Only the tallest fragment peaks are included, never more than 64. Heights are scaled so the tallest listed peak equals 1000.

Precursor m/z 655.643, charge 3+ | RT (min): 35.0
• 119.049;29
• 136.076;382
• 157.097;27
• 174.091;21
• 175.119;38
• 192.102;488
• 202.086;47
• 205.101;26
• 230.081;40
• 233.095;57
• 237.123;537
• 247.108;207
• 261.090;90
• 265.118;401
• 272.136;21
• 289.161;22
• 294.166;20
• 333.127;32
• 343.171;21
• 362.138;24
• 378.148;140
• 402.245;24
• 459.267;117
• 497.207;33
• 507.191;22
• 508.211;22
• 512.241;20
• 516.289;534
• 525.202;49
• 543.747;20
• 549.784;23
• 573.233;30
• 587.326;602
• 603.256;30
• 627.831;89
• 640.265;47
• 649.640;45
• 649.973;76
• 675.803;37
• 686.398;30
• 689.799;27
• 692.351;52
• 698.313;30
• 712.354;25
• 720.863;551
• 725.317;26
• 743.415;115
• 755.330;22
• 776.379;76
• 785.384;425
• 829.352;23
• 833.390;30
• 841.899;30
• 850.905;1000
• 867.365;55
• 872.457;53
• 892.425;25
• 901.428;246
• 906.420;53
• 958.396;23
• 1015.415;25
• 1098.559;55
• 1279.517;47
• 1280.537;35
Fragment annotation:
m/z 175.119: y1
m/z 289.161: y2
m/z 402.245: y3
m/z 459.267: y4
m/z 516.289: y5
m/z 587.326: y6
m/z 294.166: y6^2+
m/z 686.398: y7
m/z 743.415: y8
m/z 872.457: y9
m/z 1098.559: y11
m/z 549.784: y11^2+
m/z 627.831: y12^2+
m/z 692.351: y13^2+
m/z 720.863: y14^2+
m/z 785.384: y15^2+
m/z 850.905: y16^2+
m/z 901.428: y17^2+
m/z 265.118: b2
m/z 525.202: b4
m/z 867.365: b7
m/z 1279.517: b11
m/z 640.265: b11^2+
m/z 689.799: b12^2+
m/z 725.317: b13^2+
m/z 272.136: y2-NH3
m/z 712.354: y14-NH3^2+
m/z 776.379: y15-H2O^2+
m/z 841.899: y16-H2O^2+
m/z 892.425: y17-H2O^2+
m/z 247.108: b2-H2O
m/z 378.148: b3-H2O
m/z 507.191: b4-H2O
m/z 237.123: a2
m/z 497.207: a4
m/z 649.640: prec-H2O^3+
m/z 649.973: prec-NH3^3+
m/z 157.097: int GV
m/z 205.101: int TM-CO
m/z 233.095: int TM
m/z 261.090: int ME
m/z 343.171: int GER
m/z 362.138: int TME
m/z 136.076: immonium Y
Best match: YTMEGERPEEGVAGGLNR (prob. 0.99)
Modified residues: none
Formula: C81H129N25O30S
Theoretical neutral mass: 1963.9058 Da
Backbone bonds with an ion: 16 of 17
Species: Homo sapiens
Neutral mass: 1963.907 Da
Stretches of unproven order: P8-E9

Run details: Taxon: Homo sapiens. Fragmented by HCD.